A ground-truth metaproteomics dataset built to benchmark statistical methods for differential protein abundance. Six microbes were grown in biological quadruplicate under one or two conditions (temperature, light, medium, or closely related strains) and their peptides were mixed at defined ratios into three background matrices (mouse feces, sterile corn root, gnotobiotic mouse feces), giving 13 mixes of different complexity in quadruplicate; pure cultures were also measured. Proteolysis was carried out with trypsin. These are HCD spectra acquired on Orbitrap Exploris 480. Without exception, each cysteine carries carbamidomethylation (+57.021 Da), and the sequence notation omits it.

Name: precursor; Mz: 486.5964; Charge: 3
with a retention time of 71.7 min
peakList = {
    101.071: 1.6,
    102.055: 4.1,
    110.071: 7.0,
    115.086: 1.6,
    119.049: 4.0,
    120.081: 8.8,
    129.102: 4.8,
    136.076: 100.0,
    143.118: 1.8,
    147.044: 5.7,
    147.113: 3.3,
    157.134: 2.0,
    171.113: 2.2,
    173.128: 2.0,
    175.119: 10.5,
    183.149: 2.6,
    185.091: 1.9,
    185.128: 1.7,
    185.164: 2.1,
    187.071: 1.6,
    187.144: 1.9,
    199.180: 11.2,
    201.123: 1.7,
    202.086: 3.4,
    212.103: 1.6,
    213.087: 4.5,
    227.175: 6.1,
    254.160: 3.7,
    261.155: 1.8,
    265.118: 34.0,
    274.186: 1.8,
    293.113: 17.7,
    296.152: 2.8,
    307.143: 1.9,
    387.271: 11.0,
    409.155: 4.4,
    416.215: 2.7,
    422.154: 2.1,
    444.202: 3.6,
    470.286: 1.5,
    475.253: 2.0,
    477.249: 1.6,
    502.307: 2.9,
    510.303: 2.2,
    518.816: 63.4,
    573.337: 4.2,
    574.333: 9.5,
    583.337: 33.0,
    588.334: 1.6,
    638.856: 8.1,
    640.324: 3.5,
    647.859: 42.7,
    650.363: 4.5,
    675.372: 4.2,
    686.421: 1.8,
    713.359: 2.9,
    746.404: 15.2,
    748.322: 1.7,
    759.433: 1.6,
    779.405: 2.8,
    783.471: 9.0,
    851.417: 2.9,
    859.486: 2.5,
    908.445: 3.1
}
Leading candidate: YEEPRPIADIVR, very strong, 99%
Precursor mass error: -0.0 ppm | Share of listed intensity explained: 72% | Bond coverage: 10 of 11 | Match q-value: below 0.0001 | Observed mass: 1456.767 Da | Order not fixed by the main ion series: A8-D9
Assigned peaks:
| m/z | ion |
|---|---|
| 175.12 | y1 |
| 274.19 | y2 |
| 387.27 | y3 |
| 573.34 | y5 |
| 686.42 | y6 |
| 783.47 | y7 |
| 470.29 | y8²⁺ |
| 518.82 | y9²⁺ |
| 583.34 | y10²⁺ |
| 647.86 | y11²⁺ |
| 293.11 | b2 |
| 422.15 | b3 |
| 510.30 | y9-NH3²⁺ |
| 574.33 | y10-H2O²⁺ |
| 638.86 | y11-H2O²⁺ |
| 265.12 | a2 |
| 157.13 | internal IA-CO |
| 185.13 | internal IA |
| 187.07 | internal AD |
| 254.16 | internal PR |
| 650.36 | internal PRPIAD |
| 102.06 | imm(E) |
| 136.08 | imm(Y) |
Likely also present: NFM[+15.9949]PLPDFGGHHPDPNPVHCK (5+), giving y1 147.11, y2 307.14, b3 409.16, y3 444.20, y5 640.32, y7 851.42